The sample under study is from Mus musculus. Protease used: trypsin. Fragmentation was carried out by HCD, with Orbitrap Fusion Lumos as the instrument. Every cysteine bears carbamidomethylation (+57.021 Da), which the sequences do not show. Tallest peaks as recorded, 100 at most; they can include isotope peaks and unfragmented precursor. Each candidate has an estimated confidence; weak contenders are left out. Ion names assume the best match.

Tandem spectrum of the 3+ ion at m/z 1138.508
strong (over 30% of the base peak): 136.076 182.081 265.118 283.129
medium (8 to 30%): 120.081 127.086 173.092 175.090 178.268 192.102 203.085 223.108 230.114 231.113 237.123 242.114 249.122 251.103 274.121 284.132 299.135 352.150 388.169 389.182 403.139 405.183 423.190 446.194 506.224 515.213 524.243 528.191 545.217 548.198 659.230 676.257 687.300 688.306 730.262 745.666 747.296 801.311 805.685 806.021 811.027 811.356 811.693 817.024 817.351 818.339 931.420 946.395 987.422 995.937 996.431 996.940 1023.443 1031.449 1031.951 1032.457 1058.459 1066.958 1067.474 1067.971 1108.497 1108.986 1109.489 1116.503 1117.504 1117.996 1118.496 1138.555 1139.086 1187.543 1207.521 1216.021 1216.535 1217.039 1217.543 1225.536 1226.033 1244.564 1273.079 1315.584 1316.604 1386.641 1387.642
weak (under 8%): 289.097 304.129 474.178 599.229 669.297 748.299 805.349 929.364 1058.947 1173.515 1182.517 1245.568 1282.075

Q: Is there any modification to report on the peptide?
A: Negative.

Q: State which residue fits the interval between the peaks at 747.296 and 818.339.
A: Peak-to-peak difference 71.043; matches alanine (A), residue mass 71.037.

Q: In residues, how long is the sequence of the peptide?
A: 33 residues long.

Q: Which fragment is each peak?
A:
ion	m/z
y2	283.129
Y immonium	136.076
y2-H2O	265.118
y1	182.081
b25-NH3(2+)	1216.535
b21(2+) iso1	1031.951
b7-NH3	730.262
int SYT	352.150
b20(2+) iso1	996.431
b2	203.085
b21(2+)	1031.449
b25-NH3(2+) iso1	1217.039
y4-H2O	515.213
b20(2+)	995.937
F immonium	120.081
b21(2+) iso2	1032.457
b7	747.296
int SY	251.103
b8	818.339
b22(2+)	1066.958
b4	388.169
b25-H2O(2+)	1216.021
b6	676.257
b5	548.198
int SY-CO	223.108
b9	946.395
a2	175.090
y2 iso1	284.132
b23-H2O(2+)	1108.497
int TASY	423.190
b26-NH3(2+)	1273.079
b6-NH3	659.230
y6-H2O	687.300
b22-NH3(2+)	1058.459
b8-NH3	801.311
b25-NH3(2+) iso2	1217.543
y3	446.194
int FT	249.122
int TQ	230.114
b20(2+) iso2	996.940
b3	274.121
int FT-H2O	231.113
int AT	173.092
int NCQ	403.139
b20-NH3(2+)	987.422
int CQ	289.097
b7 iso1	748.299
b9-NH3	929.364
int ANCQ	474.178

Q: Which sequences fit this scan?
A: AMANCQAAQGQYVHTGSSGAAATQSLFTASYTY
Estimated probability: 99%
Competing matches: none found